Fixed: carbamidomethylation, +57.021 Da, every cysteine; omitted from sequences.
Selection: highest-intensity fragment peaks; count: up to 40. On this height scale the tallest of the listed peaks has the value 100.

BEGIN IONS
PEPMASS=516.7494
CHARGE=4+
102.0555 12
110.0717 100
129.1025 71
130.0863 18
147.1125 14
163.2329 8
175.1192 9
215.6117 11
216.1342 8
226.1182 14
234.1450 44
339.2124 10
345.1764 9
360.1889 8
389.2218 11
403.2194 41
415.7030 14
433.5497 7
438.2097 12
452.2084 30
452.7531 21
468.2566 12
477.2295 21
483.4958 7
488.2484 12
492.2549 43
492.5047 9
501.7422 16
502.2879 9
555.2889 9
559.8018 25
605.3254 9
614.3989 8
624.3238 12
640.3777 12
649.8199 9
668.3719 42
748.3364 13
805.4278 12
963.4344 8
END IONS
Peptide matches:
  RLS(+79.97)ESLHVVDENKNESK 90%
  RLSES(+79.97)LHVVDENKNESK 5%
Positional isomers that this scan does not fully resolve.
Modifications: phosphorylation on S3; Elemental formula: C82H139N26O34P; Share of listed intensity explained: 86%; Bond coverage: 9 of 16; Order not shown by the fragments: R1-L6, D10-E11, N14-E15
Assignments for the leading candidate: 102.06 [Imm-E] | 110.07 [Imm-H] | 129.10 [y1-H2O] | 130.09 [y1-NH3] | 147.11 [y1] | 216.13 [y2-H2O] | 234.15 [y2] | 339.21 [b3-H3PO4] | 345.18 [y3-H2O] | 360.19 [y6++] | 403.22 [b7-H3PO4++] | 415.70 [y7-H2O++] | 433.55 [y11+++] | 452.21 [b7++] | 452.75 [b8-H3PO4++] | 468.26 [b4-H3PO4] | 477.23 [y4] | 492.25 [prec-H3PO4++++] | 492.50 [prec-H3PO4++++ 13C] | 501.74 [b8++] | 502.29 [b9-H3PO4++] | 555.29 [b5-H3PO4] | 559.80 [b10-H3PO4++] | 605.33 [y5] | 624.32 [b11-H3PO4++] | 649.82 [y11++] | 668.37 [b6-H3PO4] | 748.34 [b6-H2O] | 805.43 [b7-H3PO4] | 963.43 [y8]

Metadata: The sample is from Homo sapiens. The sample: material: cultured cells (cell line). Acquired on Q Exactive HF.